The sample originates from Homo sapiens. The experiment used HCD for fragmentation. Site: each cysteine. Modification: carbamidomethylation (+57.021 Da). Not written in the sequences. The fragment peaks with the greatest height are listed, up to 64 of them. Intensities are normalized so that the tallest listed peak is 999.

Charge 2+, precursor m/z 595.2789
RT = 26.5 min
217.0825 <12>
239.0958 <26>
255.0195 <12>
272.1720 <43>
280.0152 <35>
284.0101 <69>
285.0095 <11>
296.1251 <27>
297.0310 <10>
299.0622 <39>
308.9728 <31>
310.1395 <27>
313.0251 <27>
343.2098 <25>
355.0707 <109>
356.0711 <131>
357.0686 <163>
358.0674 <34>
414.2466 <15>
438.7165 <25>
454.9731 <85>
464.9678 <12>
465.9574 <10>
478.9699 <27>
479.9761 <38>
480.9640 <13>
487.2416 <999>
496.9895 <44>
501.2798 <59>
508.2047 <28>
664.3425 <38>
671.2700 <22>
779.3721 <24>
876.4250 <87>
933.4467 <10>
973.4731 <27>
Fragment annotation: [(272.1720, "y2 +PR"), (343.2098, "y3 +A"), (414.2466, "y4 +A"), (501.2798, "y5 +S"), (664.3425, "y6 +Y"), (779.3721, "y7 +D"), (876.4250, "y8 +P"), (438.7165, "y8 2+"), (973.4731, "y9 +P"), (487.2416, "y9 2+"), (217.0825, "b2 +ES"), (296.1251, "b3-H2O"), (508.2047, "b5-H2O"), (671.2700, "b6-H2O"), (310.1395, "int. PPD")]
Suggested sequence: ESPPDYSAAPR - near certain
Mods: none
Elemental formula: C51H76N14O19
Monoisotopic mass: 1188.5411 Da
Intensity explained: 61%
Cleavages seen: 8 of 10
Protein match: Surfactant protein C (SFTPC, P11686)
Protein positions: 11-21
Neutral mass: 1188.543 Da
Residues the ladder does not order: E1-S2, P10-R11